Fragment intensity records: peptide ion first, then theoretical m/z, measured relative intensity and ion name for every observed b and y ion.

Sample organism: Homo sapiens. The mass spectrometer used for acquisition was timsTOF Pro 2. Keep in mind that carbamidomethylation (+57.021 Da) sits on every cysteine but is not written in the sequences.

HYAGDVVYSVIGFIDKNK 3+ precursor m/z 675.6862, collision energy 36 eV
261.156 46 y2
301.130 58 b2
322.145 44 b6 2+
371.680 76 b7 2+
389.251 17 y3
411.229 100 y7 2+
429.188 47 b4
453.211 17 b8 2+
467.771 22 y8 2+
496.727 38 b9 2+
504.278 46 y4
544.215 20 b5
617.362 41 y5
642.353 24 y11 2+
643.283 71 b6
742.352 40 b7
764.430 17 y6
821.452 19 y7
905.415 25 b8
934.536 45 y8
944.496 8 y17 2+
992.447 8 b9
1033.604 16 y9
1091.516 19 b10
1120.636 28 y10
1283.699 35 y11
1653.885 9 y15

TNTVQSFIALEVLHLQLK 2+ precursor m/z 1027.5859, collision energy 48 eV
317.146 100 b3
416.214 52 b4
544.273 24 b5
751.482 48 y6
1092.678 52 y9
1276.799 28 y11
1510.899 14 y13

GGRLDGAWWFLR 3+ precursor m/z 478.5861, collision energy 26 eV
250.135 100 b5 2+
271.151 30 b3
435.271 41 y3
499.262 28 b5
556.284 52 b6
621.351 56 y4
627.321 12 b7
807.430 24 y5
813.400 11 b8

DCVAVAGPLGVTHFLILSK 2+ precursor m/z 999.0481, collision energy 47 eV
347.229 59 y3
375.133 51 b3
446.170 100 b4
460.313 36 y4
545.239 88 b5
573.397 58 y5
616.276 61 b6
673.297 32 b7
1114.662 18 y10
1324.799 14 y12
1381.820 27 y13
1452.857 76 y14
1622.963 14 y16

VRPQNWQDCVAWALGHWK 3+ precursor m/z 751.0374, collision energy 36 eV
256.177 15 b2
455.238 62 b7 2+
470.251 32 y3
481.288 58 b4
484.759 100 y8 2+
534.293 63 y9 2+
592.767 62 b9 2+
640.357 47 y5
677.820 52 b11 2+
711.394 40 y6
770.859 63 b12 2+
781.410 64 b6
806.378 48 b13 2+
828.891 76 y13 2+
897.473 12 y7
909.469 52 b7
968.510 12 y8
1184.527 48 b9
1283.595 11 b10
1342.636 43 y11
1354.632 12 b11

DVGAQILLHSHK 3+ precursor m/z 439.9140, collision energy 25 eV
284.172 13 y2
371.204 100 y3
424.261 77 y7 2+
508.263 63 y4
523.809 67 y9 2+
552.320 26 y10 2+
621.347 65 y5
734.431 57 y6
847.515 65 y7
975.573 27 y8

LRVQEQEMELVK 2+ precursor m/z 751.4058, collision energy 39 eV
246.181 31 y2
359.265 24 y3
497.319 24 b4
619.348 35 y5
626.362 24 b5
748.391 35 y6
754.421 12 b6
883.463 100 b7
1014.504 26 b8
1143.546 67 b9
1232.619 11 y10
1256.630 56 b10
1355.699 11 b11

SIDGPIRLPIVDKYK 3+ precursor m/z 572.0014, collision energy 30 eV
310.176 13 y2
326.687 56 y5 2+
373.172 48 b4
438.271 49 y3
553.298 49 y4
566.348 83 y9 2+
652.366 40 y5
671.416 55 y11 2+
699.927 100 y12 2+
739.410 63 b7
757.440 80 y13 2+
765.451 96 y6
852.494 29 b8
862.503 73 y7
975.587 69 y8

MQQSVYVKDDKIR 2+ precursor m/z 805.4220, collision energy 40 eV
388.165 82 b3
416.298 77 y3
475.197 51 b4
531.325 39 y4
574.265 77 b5
646.352 59 y5
737.329 54 b6
774.447 100 y6
873.515 69 y7
1036.579 21 y8
1135.647 72 y9
1194.546 43 b10
1222.679 38 y10
1322.641 18 b11
1350.738 34 y11

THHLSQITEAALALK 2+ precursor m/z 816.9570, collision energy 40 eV
239.114 27 b2
260.197 20 y2
331.234 60 y3
376.173 100 b3
444.318 22 y4
489.257 77 b4
515.355 15 y5
576.289 26 b5
586.392 32 y6
704.347 19 b6
715.435 27 y7
816.483 80 y8
817.432 35 b7
918.479 21 b8
929.567 38 y9
1047.522 11 b9
1057.625 25 y10
1118.559 15 b10
1144.657 27 y11
1189.596 10 b11
1257.741 15 y12
1302.680 10 b12
1373.717 24 b13
1394.800 24 y13
1486.801 12 b14

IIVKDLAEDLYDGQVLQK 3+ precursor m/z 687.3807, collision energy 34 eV
275.171 26 y2
326.244 15 b3
388.255 36 y3
441.768 19 b8 2+
454.339 28 b4
475.751 35 y8 2+
487.324 62 y4
499.282 21 b9 2+
532.293 31 y9 2+
555.824 21 b10 2+
569.366 34 b5
615.382 15 y5
672.404 64 y6
682.450 62 b6
723.380 14 b13 2+
753.487 52 b7
787.409 71 b14 2+
787.431 100 y7
836.943 20 b15 2+
882.529 20 b8
917.483 44 y16 2+
950.494 63 y8
997.556 51 b9
1110.641 68 b10
1178.605 6 y10
1273.704 6 b11

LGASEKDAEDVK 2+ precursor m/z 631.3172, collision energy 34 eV
561.288 64 y5
586.320 100 b6
676.315 41 y6
701.346 43 b7
772.384 47 b8
804.410 24 y7
1016.453 100 b10
1115.521 79 b11
1148.543 17 y11

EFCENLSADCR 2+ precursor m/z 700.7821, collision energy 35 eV
277.118 14 b2
335.150 71 y2
437.149 10 b3
450.177 46 y3
521.214 52 y4
566.192 14 b4
608.246 100 y5
680.234 13 b5
721.330 42 y6
793.319 19 b6
835.373 35 y7
880.351 3 b7
964.415 18 y8
1124.446 14 y9

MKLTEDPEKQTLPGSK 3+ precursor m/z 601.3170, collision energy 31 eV
291.166 57 y3
373.227 19 b3
388.219 100 y4
474.274 8 b4
501.303 8 y5
536.771 18 b9 2+
542.803 100 y10 2+
600.317 45 y11 2+
602.351 34 y6
603.317 26 b5
664.838 39 y12 2+
715.362 64 y13 2+
718.344 10 b6
730.409 8 y7
771.904 45 y14 2+
815.397 8 b7
835.952 52 y15 2+
858.504 77 y8
944.439 19 b8
1084.600 70 y10
1328.669 10 y12